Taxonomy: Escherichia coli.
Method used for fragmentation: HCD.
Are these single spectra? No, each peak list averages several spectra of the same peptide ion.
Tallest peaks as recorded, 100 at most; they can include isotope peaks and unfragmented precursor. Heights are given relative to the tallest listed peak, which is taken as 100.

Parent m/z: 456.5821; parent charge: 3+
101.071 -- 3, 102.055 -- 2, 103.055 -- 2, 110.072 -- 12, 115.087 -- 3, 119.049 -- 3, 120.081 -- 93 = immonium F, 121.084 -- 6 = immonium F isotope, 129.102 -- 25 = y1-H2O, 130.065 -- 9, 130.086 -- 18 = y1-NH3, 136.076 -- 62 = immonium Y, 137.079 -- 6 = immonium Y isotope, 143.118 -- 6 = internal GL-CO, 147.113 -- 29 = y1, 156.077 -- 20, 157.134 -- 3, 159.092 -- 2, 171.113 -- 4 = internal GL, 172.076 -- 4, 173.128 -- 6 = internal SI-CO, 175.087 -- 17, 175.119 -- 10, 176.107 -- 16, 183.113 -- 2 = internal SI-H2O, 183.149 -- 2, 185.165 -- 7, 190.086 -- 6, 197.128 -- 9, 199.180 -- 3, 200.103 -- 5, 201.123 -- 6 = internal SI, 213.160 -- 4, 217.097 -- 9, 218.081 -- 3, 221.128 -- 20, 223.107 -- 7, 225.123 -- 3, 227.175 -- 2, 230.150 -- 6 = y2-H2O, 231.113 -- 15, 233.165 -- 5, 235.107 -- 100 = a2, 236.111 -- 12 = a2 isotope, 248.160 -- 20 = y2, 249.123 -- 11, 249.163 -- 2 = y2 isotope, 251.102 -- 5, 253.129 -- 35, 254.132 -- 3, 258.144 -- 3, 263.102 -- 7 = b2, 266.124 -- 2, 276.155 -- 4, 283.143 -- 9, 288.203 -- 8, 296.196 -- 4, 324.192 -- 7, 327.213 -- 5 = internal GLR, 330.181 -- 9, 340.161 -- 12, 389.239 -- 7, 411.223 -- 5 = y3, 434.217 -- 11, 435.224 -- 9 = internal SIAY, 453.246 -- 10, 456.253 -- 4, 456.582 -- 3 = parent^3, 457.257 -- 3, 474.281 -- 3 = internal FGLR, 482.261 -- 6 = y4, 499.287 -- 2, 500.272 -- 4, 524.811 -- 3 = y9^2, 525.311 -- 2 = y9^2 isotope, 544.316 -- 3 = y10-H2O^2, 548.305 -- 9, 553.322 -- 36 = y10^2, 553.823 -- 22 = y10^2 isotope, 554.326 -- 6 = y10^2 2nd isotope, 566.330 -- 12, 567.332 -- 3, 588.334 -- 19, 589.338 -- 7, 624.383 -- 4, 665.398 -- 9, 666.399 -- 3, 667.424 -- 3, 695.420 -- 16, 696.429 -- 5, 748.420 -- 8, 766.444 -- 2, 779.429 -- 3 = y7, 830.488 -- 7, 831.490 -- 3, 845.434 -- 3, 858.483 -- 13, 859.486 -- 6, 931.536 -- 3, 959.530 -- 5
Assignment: DFGLRPSIAYTK - 99%
PTMs: none
Protein match: Outer membrane porin F (ompF, P02931)
Taxon: Escherichia coli
Residues the ladder does not order: D1-F2, L4-R5, P6-I8